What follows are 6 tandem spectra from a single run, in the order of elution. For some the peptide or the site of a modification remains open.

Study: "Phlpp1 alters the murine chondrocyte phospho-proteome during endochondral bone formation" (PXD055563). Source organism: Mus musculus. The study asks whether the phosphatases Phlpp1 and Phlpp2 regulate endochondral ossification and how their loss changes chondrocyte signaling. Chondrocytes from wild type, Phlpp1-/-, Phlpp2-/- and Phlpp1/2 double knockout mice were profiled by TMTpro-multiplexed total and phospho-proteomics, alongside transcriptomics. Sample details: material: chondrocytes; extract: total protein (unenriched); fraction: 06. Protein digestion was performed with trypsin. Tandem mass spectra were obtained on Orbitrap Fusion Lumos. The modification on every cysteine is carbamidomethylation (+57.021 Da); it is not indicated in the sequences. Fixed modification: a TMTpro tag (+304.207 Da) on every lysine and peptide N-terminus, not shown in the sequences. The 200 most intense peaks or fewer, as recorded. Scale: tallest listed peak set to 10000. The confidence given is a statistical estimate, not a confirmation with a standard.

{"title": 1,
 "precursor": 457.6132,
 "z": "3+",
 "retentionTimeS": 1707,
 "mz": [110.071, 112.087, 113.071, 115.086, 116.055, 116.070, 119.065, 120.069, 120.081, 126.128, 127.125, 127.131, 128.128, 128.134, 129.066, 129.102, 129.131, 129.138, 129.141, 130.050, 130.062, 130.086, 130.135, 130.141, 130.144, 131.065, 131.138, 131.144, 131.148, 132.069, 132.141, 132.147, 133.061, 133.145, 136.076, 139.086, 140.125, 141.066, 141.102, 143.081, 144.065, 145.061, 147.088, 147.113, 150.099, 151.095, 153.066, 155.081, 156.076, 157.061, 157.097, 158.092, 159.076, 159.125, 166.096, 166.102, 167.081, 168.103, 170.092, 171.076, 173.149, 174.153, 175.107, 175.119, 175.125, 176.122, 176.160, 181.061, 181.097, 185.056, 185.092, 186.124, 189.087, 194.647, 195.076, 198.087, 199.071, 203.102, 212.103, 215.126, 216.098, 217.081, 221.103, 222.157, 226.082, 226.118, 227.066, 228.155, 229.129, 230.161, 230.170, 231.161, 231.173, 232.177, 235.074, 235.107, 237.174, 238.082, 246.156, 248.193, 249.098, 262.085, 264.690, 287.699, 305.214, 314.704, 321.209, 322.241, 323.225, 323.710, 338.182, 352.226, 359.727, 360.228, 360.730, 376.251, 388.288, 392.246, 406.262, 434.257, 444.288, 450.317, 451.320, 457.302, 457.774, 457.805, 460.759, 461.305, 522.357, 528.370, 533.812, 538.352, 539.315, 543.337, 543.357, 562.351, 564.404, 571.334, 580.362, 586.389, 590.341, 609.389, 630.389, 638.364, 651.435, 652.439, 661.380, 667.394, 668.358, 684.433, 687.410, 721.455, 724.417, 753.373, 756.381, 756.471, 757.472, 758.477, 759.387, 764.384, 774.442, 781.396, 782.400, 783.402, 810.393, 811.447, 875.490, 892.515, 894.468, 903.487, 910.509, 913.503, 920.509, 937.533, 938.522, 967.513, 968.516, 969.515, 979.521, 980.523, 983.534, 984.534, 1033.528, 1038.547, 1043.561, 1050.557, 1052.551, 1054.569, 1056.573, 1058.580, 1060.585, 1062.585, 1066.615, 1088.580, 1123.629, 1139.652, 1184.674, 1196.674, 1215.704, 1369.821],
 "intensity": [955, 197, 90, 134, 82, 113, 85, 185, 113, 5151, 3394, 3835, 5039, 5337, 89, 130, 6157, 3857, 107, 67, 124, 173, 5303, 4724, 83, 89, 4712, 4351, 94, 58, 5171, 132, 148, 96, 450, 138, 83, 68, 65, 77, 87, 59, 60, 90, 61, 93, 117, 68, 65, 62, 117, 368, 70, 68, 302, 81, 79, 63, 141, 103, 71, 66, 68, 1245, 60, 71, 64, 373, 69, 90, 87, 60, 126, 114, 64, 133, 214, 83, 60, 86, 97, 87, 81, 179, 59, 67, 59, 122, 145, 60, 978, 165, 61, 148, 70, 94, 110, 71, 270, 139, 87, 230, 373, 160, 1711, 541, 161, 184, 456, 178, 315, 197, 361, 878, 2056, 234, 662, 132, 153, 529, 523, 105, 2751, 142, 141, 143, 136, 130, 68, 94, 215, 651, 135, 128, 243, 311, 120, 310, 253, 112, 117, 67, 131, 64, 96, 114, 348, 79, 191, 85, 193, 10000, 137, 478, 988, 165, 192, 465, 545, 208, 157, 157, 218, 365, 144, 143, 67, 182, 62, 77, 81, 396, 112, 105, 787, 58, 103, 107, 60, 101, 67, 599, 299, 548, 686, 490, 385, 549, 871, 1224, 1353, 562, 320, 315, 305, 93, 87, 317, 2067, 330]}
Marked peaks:
112.087,R-NH3 immonium
126.128,reporter
127.125,reporter
127.131,reporter
128.128,reporter
128.134,reporter
129.131,reporter
129.138,reporter
129.141,reporter
130.135,reporter
130.141,reporter
130.144,reporter
131.138,reporter
131.144,reporter
131.148,reporter
132.141,reporter
132.147,reporter
133.145,reporter
231.161,b1++
305.214,cleaved tag
451.320,y1
460.759,b6++
543.357,b2-NH3
562.351,y2-H2O
580.362,y2
630.389,b3-NH3
667.394,y3
687.410,b4-NH3
724.417,y4
774.442,b5-NH3
811.447,y5
892.515,a6
903.487,b6-NH3
910.509,y6
920.509,b6
Sequence: RVSGSEK
Match probability: 85%
Lower-ranked matches: other, probability 15%
Mods: only the fixed ones; Calculated monoisotopic mass: 1369.8175 Da

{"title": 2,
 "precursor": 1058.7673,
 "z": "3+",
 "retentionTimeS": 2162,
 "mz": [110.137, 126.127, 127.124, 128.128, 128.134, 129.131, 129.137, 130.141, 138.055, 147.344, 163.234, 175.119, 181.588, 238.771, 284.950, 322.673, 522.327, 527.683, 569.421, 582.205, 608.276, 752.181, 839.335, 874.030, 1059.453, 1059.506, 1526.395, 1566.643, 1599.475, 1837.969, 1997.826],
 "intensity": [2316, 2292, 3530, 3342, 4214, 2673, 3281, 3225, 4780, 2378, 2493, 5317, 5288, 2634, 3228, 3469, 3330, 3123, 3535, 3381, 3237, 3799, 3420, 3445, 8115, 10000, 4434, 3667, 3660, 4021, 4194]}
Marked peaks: no ion series assigned
Sequence: unassigned

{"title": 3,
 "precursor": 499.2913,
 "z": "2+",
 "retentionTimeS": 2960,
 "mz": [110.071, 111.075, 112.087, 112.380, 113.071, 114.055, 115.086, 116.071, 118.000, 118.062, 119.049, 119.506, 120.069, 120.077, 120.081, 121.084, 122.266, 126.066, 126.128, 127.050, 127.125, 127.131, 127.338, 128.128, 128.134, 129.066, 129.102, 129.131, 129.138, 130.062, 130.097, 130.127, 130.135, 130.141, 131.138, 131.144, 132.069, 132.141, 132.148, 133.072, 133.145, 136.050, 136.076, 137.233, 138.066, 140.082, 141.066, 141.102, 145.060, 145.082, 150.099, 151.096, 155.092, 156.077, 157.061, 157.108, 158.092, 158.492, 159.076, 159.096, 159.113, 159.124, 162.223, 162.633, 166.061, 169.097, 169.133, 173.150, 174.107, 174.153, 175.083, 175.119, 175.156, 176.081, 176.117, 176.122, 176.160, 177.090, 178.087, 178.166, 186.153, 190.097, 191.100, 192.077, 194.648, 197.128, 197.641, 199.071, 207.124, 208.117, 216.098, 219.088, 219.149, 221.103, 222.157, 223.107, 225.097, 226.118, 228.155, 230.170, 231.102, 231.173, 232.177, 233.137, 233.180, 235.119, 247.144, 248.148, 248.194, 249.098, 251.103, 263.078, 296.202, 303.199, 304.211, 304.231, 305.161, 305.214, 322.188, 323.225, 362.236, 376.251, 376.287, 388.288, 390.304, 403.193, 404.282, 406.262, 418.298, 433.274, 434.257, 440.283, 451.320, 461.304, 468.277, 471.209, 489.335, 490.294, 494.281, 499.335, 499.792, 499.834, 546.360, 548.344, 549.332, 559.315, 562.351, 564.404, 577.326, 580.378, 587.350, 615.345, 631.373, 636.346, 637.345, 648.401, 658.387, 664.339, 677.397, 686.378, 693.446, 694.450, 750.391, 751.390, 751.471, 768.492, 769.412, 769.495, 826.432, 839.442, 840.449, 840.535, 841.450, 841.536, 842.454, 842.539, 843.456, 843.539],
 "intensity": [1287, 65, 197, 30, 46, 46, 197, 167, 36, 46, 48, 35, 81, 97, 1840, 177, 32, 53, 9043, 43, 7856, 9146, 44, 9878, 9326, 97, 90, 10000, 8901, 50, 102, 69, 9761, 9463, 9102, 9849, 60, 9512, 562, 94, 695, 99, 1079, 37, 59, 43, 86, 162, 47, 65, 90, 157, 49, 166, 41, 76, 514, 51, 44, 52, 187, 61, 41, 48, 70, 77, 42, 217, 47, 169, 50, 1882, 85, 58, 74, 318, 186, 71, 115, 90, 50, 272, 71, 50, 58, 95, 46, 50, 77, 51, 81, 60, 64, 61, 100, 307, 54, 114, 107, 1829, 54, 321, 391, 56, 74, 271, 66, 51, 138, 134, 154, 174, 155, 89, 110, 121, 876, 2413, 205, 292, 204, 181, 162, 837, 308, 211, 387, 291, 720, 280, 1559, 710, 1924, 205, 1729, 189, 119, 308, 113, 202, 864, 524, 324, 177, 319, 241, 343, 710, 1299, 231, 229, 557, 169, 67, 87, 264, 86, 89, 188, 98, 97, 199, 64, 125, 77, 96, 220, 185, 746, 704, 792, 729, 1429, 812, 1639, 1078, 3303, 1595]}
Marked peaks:
112.087,R-NH3 immonium
120.081,F immonium
121.084,F immonium isotope
126.128,reporter
127.125,reporter
127.131,reporter
128.128,reporter
128.134,reporter
129.131,reporter
129.138,reporter
130.127,reporter
130.135,reporter
130.141,reporter
131.138,reporter
131.144,reporter
132.141,reporter
132.148,reporter
133.145,reporter
157.108,y1-H2O
158.092,y1-NH3
159.096,y1-NH3 isotope
175.119,y1
305.161,y2-NH3
305.214,cleaved tag
322.188,y2
362.236,b1
433.274,b2
490.294,b3
549.332,a4
559.315,b4-H2O
577.326,b4
636.346,y6
658.387,b5-H2O
Sequence: GAGSVFR
Match probability: 75%
Lower-ranked matches: other, probability 25%

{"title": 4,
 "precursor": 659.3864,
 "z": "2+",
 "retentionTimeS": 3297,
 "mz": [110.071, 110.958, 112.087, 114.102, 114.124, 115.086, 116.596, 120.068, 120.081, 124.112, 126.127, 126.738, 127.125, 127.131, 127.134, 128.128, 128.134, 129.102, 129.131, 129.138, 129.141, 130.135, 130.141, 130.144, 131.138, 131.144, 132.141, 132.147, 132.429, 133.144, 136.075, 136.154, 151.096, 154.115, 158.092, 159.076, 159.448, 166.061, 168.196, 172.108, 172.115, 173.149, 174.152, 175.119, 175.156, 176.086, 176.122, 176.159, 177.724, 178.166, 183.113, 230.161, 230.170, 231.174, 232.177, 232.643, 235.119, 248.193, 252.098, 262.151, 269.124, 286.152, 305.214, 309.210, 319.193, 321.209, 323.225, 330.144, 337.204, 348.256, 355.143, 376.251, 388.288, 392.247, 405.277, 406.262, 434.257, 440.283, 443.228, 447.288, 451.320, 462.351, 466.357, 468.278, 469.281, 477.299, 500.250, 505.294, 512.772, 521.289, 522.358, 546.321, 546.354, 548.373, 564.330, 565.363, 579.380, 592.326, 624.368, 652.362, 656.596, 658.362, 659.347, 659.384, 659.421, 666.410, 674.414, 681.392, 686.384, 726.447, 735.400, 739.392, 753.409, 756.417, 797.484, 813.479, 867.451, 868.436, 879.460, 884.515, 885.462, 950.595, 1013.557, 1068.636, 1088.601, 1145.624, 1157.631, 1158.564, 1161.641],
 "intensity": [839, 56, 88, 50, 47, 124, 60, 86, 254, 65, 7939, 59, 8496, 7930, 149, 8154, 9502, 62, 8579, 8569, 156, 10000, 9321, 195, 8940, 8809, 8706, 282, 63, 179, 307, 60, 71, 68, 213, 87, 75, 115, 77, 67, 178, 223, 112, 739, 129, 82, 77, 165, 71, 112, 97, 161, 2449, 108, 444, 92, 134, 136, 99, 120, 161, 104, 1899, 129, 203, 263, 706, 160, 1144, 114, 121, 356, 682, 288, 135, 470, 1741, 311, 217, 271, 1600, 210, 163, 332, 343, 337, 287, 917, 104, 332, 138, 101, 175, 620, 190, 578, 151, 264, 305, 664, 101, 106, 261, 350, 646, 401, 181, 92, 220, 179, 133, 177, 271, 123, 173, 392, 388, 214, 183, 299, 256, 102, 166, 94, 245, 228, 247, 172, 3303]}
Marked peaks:
126.127,reporter
127.125,reporter
127.131,reporter
127.134,reporter
128.128,reporter
128.134,reporter
129.131,reporter
129.138,reporter
129.141,reporter
130.135,reporter
130.141,reporter
130.144,reporter
131.138,reporter
131.144,reporter
132.141,reporter
132.147,reporter
133.144,reporter
136.075,Y immonium
305.214,cleaved tag
440.283,a1
451.320,y1
468.278,b1
522.358,y2
579.380,y3
624.368,a3
652.362,b3
659.384,precursor++
666.410,y4
739.392,b4
867.451,b6
Sequence: YSPSGAK
Match probability: 45%
Lower-ranked matches: other, probability 55%

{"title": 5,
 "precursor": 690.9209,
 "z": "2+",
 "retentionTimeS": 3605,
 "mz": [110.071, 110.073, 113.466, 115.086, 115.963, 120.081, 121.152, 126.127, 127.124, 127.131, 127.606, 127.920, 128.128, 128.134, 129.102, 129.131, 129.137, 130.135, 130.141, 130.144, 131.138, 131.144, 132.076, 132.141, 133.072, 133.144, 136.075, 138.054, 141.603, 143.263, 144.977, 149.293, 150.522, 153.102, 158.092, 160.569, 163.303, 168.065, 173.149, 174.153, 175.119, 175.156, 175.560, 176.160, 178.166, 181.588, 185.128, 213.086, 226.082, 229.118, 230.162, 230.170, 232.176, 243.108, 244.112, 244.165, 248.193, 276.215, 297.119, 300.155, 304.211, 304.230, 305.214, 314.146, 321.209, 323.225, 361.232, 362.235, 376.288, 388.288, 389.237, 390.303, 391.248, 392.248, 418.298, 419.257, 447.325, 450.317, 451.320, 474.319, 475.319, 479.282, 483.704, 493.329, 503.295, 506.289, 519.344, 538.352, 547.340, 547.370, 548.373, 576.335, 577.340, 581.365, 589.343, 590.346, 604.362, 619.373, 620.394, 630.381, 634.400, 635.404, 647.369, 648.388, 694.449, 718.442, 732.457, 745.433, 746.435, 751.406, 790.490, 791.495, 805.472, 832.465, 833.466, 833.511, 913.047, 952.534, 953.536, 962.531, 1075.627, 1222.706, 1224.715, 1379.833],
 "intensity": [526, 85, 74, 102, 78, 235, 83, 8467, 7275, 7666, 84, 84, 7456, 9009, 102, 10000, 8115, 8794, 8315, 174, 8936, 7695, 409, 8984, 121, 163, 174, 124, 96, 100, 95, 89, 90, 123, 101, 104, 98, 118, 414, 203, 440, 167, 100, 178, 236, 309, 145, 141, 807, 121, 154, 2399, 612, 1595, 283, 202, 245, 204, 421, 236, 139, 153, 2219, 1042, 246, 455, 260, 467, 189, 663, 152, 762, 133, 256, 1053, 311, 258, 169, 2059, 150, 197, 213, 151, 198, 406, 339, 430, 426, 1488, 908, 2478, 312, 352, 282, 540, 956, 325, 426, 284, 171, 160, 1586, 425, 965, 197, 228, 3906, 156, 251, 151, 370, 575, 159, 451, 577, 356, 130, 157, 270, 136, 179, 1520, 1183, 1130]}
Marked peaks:
126.127,reporter
127.124,reporter
127.131,reporter
128.128,reporter
128.134,reporter
129.131,reporter
129.137,reporter
130.135,reporter
130.141,reporter
130.144,reporter
131.138,reporter
131.144,reporter
132.141,reporter
133.144,reporter
305.214,cleaved tag
390.303,a1
418.298,b1
451.320,y1
519.344,a2
538.352,y2
547.340,b2
620.394,a3
630.381,b3-H2O
635.404,y3
648.388,b3
732.457,y4
833.511,y5
1379.833,precursor
Sequence: LETPPSK as its M+1 isotope
Match probability: 75%
Lower-ranked matches: other, probability 25%

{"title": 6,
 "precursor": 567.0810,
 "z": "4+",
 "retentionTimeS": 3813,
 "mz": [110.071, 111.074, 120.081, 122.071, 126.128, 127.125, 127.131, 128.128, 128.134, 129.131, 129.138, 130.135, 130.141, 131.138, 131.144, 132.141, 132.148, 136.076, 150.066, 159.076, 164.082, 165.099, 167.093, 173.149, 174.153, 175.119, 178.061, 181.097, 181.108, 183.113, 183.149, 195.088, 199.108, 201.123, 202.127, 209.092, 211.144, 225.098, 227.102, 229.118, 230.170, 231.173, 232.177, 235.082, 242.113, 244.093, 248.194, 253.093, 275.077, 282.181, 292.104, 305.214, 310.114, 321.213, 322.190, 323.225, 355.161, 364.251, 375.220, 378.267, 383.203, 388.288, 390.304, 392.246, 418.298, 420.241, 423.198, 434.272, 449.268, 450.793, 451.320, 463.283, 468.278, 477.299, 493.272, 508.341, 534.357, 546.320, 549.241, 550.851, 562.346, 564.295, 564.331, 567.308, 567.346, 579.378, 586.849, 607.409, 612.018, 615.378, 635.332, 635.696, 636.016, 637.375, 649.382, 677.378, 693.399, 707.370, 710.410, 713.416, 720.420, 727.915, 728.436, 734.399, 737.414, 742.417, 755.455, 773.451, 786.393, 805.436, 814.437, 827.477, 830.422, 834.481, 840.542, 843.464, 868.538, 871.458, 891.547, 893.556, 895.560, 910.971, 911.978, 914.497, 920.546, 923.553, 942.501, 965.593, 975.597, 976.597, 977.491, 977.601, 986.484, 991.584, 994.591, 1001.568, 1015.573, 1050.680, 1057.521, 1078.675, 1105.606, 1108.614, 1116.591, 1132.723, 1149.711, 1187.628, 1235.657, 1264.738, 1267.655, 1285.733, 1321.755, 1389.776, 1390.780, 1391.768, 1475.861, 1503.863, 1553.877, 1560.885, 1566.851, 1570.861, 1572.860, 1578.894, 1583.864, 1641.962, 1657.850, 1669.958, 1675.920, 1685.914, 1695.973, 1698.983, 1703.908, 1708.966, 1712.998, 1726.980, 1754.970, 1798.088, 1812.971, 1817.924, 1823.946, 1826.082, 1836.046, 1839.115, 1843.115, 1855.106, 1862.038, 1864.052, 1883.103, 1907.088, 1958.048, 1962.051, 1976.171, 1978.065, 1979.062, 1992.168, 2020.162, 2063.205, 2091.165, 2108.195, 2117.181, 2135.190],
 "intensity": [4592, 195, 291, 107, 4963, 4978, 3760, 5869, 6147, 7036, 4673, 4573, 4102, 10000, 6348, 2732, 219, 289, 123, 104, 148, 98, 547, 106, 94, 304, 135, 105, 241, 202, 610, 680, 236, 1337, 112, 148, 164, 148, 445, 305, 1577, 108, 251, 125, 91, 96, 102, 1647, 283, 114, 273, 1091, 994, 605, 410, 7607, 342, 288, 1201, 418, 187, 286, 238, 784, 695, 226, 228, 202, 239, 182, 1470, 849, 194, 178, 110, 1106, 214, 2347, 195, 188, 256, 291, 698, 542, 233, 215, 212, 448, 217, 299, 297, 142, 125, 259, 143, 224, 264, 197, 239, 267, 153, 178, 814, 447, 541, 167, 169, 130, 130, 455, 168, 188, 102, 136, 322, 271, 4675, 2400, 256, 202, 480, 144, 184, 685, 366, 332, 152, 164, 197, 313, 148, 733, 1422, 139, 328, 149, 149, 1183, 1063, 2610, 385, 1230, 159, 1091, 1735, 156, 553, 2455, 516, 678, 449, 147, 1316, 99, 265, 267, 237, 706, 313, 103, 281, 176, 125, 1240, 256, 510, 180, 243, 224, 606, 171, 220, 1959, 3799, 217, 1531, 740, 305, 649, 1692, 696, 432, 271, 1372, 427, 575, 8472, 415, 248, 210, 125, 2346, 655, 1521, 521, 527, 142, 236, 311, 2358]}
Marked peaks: no ion series assigned
Sequence: none found